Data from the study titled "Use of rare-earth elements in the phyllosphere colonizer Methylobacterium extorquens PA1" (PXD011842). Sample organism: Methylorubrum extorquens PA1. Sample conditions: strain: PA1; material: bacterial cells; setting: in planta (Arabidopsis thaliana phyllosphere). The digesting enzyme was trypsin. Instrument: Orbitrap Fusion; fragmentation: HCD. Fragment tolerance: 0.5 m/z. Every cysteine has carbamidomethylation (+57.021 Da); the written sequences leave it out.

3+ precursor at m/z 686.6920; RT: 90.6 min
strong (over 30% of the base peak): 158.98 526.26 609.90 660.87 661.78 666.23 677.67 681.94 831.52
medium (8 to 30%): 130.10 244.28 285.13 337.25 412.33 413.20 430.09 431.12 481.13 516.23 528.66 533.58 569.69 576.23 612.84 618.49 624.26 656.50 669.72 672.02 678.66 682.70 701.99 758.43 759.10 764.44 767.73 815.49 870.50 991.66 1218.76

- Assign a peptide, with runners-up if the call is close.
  {"WDQIIALNLCSAFHTLR": "99%"}

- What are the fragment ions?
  {"526.26": "y4", "337.25": "y5++", "831.52": "y7", "991.66": "y8", "1218.76": "y10", "609.90": "y10++", "666.23": "y11++", "701.99": "y12++", "430.09": "b3", "656.50": "b5", "413.20": "b3-NH3", "158.98": "imm. W"}